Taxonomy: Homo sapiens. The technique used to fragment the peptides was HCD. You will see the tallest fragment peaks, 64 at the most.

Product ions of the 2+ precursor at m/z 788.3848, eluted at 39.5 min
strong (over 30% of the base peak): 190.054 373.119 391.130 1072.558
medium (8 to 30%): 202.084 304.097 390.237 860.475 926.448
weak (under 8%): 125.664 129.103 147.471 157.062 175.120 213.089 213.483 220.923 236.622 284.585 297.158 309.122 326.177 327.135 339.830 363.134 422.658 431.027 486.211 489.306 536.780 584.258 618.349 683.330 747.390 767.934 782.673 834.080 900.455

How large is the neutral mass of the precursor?
Computed: 1574.755 Da. Method: (m/z − 1.00728) × 2.

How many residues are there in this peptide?
13 residues.

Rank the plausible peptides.
(ac)-M(ox)NSLPDIEEVKDK, near certain

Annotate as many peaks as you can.
y1-H2O+	129.103
b1+	190.054
int(NS)	202.084
int(PD)	213.089
b2+	304.097
a3+	363.134
b3-H2O+	373.119
y3+	390.237
b3+	391.130
y4+	489.306
y9++	536.780
int(PDIEE)	584.258
y5+	618.349
int(PDIEEV)	683.330
y6+	747.390
y7+	860.475
y9+	1072.558

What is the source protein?
Interferon regulatory factor 2 (IRF2, P14316), residues 85 to 97.

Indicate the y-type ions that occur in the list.
y3, y4, y5, y6, y7 and y9.

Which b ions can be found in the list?
b1, b2 and b3.